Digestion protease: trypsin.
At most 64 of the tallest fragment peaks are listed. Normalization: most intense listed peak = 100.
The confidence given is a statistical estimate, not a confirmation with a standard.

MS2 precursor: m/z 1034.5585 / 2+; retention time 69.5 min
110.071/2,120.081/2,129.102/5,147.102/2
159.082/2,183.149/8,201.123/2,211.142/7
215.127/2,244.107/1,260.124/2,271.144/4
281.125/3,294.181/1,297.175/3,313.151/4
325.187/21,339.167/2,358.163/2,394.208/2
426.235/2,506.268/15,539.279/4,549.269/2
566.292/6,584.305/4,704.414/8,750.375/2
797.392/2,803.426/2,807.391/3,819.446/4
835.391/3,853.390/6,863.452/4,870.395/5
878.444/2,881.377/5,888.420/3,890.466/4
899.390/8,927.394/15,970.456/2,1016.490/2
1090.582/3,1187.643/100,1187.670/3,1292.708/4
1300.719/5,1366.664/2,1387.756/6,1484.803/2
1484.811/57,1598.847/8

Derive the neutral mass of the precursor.
It comes to 2067.102 Da, via (m/z − 1.00728) × 2.

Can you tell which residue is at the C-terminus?
Arginine, R.

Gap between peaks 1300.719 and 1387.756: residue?
Gap: 87.037 | Match: serine (S) | Residue mass: 87.032

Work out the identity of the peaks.
mz,ion
506.27,y4
704.41,y6
819.45,y7
890.47,y8
1090.58,y10
1187.64,y11
1300.72,y12
1387.76,y13
1484.81,y14
1598.85,y15
260.12,b3
584.31,b6
339.17,b4-H2O
566.29,b6-H2O
750.38,b8-H2O
863.45,b9-H2O
183.15,int(PI-CO)
201.12,int(SI)
211.14,int(PI)
325.19,int(PIN)
426.24,int(TPIN)
120.08,imm. F

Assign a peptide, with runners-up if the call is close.
1) SATPINPSIPSLADVVPSFR (confidence 0.99)

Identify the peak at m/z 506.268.
The peak at m/z 506.268 is y4: the last 4 residues (PSFR), charge 1+.

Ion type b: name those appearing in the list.
b3 and b6.

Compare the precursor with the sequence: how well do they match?
The computed m/z is 1034.5573; the error is therefore +1.2 ppm.